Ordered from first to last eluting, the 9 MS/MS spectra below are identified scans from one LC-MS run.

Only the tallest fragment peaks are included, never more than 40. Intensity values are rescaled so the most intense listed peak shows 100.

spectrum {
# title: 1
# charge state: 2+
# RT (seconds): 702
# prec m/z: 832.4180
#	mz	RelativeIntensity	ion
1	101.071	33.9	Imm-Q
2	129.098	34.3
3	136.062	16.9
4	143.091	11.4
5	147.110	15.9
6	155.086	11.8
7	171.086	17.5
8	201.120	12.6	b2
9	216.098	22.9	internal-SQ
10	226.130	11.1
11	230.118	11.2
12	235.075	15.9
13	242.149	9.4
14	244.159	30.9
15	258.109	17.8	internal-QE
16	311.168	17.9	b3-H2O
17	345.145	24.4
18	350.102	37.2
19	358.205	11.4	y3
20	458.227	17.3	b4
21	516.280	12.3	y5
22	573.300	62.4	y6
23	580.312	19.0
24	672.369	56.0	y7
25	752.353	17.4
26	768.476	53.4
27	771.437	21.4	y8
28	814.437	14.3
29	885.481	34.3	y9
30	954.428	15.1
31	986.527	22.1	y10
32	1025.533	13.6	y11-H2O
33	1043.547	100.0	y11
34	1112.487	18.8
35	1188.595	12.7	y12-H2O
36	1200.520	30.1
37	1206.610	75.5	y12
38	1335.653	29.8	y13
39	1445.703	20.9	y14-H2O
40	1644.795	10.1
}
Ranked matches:
1. ISQEYGTNVVGGTNPK 0.99
Precursor error: +0.1 ppm
Measured neutral mass: 1662.821 Da
Order taken from the database: I1-S2, G12-T13, N14-K16

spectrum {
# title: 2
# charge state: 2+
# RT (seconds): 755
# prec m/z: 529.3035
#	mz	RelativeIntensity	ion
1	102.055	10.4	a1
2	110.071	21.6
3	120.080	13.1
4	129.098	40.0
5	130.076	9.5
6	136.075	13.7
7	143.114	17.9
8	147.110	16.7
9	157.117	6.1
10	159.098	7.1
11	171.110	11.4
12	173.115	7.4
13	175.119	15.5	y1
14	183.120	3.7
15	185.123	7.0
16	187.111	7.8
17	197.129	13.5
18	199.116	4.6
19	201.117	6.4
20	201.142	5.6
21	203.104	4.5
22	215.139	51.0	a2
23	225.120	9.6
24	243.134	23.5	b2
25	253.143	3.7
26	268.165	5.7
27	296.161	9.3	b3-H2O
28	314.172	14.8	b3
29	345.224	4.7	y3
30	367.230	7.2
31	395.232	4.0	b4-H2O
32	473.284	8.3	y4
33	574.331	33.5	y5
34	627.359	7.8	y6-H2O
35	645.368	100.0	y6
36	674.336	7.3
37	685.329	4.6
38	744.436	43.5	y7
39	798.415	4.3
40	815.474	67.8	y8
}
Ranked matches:
1. ELAVATQAVR 0.99
Precursor error: -0.3 ppm
Measured neutral mass: 1056.592 Da
Order taken from the database: E1-L2, A8-V9

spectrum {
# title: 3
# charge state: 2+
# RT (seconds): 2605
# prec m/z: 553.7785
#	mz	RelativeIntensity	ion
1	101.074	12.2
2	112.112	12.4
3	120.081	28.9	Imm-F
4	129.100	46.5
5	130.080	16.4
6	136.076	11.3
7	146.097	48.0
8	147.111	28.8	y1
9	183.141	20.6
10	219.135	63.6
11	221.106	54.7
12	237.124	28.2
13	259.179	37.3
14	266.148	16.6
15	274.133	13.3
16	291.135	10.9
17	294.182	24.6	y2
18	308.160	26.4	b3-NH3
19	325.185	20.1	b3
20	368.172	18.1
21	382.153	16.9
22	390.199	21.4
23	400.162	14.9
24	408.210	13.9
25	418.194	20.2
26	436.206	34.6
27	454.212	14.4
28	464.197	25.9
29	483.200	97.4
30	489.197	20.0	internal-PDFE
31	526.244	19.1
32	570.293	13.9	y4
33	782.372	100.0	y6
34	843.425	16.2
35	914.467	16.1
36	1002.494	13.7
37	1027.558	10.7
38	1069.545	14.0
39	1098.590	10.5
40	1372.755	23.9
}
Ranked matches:
1. NPIPDFEFK 0.98
Precursor error: -1.8 ppm
Measured neutral mass: 1105.542 Da
Order taken from the database: N1-I3, P4-D5, F6-E7

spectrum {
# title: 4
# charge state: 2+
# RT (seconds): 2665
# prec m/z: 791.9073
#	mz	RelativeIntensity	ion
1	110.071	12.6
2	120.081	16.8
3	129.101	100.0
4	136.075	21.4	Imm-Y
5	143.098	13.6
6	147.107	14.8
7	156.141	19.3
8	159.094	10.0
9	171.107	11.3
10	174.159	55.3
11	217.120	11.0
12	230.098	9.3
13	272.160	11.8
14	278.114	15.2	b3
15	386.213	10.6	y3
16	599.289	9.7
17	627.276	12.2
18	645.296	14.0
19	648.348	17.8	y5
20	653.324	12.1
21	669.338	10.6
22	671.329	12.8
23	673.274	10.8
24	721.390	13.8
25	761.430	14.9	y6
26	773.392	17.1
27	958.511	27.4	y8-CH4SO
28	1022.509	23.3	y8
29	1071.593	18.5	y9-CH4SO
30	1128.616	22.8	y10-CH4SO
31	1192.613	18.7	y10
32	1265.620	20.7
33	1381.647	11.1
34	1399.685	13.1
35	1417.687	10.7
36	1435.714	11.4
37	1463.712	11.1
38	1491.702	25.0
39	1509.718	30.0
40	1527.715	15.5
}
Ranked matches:
1. GYGLGINM(ox)LYVNPR 0.90
Precursor error: +1.7 ppm
Measured neutral mass: 1581.800 Da
Order taken from the database: G1-G3, G5-I6, N7-M8, Y10-V11, N12-R14

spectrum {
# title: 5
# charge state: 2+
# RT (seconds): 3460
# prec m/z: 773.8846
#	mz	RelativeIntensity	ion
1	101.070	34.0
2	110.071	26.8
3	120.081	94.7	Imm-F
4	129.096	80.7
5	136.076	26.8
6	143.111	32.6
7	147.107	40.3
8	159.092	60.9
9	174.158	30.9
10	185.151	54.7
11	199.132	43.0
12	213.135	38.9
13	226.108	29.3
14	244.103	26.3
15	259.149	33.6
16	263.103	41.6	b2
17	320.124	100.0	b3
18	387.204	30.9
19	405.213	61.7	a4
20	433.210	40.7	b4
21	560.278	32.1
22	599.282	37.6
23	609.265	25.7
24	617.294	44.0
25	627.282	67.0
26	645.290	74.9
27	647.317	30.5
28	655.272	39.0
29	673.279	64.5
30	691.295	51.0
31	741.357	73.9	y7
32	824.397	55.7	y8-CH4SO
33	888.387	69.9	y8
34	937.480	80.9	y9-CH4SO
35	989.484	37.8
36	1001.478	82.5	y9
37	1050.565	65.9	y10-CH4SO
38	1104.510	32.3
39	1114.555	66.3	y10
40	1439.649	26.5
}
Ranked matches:
1. FDGIIIM(ox)GGFEGFK 0.90
Precursor error: +0.6 ppm
Measured neutral mass: 1545.755 Da
Order taken from the database: F1-D2, G8-K14

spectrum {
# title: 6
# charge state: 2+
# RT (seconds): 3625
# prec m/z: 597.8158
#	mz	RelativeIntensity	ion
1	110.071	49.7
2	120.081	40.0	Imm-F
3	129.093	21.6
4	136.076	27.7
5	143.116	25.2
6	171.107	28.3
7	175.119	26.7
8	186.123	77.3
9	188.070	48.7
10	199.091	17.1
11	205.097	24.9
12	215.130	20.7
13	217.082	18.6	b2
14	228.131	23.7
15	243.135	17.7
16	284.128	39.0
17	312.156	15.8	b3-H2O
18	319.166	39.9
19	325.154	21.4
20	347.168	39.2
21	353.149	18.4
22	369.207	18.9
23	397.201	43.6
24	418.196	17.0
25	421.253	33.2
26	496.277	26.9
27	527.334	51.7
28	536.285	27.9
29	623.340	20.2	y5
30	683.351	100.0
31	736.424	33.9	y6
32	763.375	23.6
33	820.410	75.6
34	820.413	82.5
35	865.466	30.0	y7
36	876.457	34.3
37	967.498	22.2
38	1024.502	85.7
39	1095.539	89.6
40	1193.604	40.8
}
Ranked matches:
1. DTLEIFDLTK 0.90
Precursor error: -0.8 ppm
Measured neutral mass: 1193.617 Da
Order taken from the database: D1-T2, F6-K10

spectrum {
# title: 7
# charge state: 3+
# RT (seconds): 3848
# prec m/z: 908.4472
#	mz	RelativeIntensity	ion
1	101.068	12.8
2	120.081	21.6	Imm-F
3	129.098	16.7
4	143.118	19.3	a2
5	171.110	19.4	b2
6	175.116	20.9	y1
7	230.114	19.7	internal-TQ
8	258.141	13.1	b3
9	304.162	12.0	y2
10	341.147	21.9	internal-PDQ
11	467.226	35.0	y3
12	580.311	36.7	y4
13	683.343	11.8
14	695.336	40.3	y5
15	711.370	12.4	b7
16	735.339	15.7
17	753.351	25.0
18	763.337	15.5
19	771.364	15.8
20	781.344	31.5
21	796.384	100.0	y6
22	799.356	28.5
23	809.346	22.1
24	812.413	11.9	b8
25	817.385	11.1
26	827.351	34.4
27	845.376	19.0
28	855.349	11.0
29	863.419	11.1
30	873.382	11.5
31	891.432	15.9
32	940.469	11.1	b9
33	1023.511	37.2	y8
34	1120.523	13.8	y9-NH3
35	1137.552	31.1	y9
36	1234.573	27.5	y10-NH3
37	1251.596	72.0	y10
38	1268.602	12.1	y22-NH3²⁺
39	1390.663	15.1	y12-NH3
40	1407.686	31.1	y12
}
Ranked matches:
1. GLSPDQLTQFTQGVNNNLTDIYER 0.99
Precursor error: -0.0 ppm
Measured neutral mass: 2722.320 Da
Order taken from the database: G1-L2, P4-L7, F10-Q12, G13-V14, N17-L18

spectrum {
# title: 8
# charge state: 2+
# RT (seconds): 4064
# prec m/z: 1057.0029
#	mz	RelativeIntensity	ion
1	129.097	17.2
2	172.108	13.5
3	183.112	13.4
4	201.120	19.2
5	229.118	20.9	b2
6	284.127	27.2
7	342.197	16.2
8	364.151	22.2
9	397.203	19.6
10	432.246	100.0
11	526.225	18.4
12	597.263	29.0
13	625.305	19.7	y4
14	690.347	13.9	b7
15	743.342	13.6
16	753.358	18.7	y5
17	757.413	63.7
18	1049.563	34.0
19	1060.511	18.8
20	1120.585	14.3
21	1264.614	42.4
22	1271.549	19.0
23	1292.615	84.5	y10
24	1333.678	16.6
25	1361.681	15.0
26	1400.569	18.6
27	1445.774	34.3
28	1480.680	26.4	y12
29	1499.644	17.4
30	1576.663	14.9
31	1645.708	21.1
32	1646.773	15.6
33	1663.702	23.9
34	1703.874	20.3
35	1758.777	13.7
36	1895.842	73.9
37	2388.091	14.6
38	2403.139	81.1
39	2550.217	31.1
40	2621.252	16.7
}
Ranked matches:
1. DILAGYGMPEEAIQWYEK 0.90
Precursor error: +1.8 ppm
Measured neutral mass: 2111.991 Da
Order taken from the database: D1-I2, L3-Y6, P9-I13, W15-K18

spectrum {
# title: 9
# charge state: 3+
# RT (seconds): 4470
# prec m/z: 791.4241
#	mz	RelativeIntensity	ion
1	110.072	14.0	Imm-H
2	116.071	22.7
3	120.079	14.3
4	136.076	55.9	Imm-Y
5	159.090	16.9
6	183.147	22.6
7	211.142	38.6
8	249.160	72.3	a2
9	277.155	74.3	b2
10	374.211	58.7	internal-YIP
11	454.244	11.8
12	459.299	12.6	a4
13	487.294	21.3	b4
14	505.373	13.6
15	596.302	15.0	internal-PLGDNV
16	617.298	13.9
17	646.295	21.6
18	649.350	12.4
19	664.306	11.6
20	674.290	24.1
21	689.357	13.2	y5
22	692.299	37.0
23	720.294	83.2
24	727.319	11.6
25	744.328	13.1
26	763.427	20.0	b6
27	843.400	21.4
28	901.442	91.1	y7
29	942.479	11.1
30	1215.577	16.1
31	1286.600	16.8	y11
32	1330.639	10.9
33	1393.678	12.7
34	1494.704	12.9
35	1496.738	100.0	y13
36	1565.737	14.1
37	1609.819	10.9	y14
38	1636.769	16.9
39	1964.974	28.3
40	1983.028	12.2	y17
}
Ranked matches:
1. IYIPLYLPLGDNVPDLEYHK 0.90
Precursor error: +1.7 ppm
Measured neutral mass: 2371.250 Da
Order taken from the database: I1-Y2, L5-Y6, P8-L9, G10-V13, P14-D15, L16-K20

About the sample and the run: Digestion protease: trypsin.